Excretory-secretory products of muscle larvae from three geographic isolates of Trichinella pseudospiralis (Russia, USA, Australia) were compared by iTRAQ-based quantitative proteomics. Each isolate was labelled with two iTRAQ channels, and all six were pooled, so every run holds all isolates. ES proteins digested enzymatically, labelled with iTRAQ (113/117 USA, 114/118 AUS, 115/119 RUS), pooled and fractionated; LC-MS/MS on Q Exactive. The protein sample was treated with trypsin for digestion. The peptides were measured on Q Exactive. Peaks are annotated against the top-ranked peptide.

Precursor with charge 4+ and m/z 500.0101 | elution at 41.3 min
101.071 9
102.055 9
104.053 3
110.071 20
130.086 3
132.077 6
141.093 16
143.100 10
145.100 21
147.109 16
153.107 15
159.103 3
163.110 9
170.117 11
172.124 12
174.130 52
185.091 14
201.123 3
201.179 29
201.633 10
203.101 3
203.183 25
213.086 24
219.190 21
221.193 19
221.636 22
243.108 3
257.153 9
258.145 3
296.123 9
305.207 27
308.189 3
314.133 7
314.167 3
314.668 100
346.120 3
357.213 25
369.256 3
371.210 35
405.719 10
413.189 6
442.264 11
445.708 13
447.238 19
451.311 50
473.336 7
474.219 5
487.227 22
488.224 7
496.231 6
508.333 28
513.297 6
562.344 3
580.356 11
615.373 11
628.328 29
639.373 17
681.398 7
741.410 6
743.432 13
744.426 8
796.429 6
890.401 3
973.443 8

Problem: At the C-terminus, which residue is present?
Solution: Lysine (K)

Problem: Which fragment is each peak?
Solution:
451.311 y1
580.356 y2
681.398 y3
796.429 y4
447.238 y5^2
442.264 b1
221.636 b1^2
513.297 b2
257.153 b2^2
628.328 b3
314.668 b3^2
741.410 b4
371.210 b4^2
890.401 b5
445.708 b5^2
496.231 b6^2
562.344 y2-H2O
973.443 b6-H2O
487.227 b6-H2O^2
296.123 int PDT-H2O
314.133 int PDT
346.120 int DTE
102.055 immonium E
110.071 immonium H
305.207 whole tag

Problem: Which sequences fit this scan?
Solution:
* [+304.2054]-HADIC[+45.9877]TLPDTEK[+304.2054] | 99%